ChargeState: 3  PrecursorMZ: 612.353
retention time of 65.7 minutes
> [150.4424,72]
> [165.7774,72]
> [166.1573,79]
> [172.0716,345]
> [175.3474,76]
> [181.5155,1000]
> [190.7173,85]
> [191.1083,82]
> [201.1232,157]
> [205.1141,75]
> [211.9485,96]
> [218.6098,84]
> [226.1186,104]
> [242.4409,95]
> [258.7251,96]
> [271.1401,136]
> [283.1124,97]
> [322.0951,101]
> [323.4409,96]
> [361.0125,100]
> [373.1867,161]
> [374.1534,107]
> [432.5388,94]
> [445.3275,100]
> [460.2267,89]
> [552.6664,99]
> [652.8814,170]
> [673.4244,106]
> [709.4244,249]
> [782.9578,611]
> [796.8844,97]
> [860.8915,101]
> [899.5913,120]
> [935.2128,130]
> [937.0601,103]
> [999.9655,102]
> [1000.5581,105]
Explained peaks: y6 at 673.4244, y8 +LI at 899.5913, y11++ +NQY at 652.8814, y12++ +I at 709.4244, y13++ +F at 782.9578, b2 +GN at 172.0716, b3 +V at 271.1401
Possible peptides:
  GNVFINQYLIIKDLGK (highly likely)
Elemental formula: C86H139N21O23 | Backbone bonds with an ion: 6 of 15 | Protein match: Protein kinase domain-containing protein (CHLRE_17g705350v5, A0A2K3CP73) | Species: Chlamydomonas reinhardtii | Order taken from the database: G1-N2, N6-Y8, I11-K16

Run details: Sample origin: Chlamydomonas reinhardtii. The sample: strain: CC-4422 (dhc1b-3, mt+); genotype: dhc1b-3 temperature-sensitive dynein-2 heavy chain mutant; material: cilia; treatment: 34 °C for 10 hours, in situ DSSO cross-linking; medium: Tris-acetate-phosphate (TAP); extract: DSSO cross-linked peptides, size exclusion chromatography fraction; fraction: SEC C4. Enzyme used for proteolysis: trypsin. The instrument in this experiment was Orbitrap Eclipse.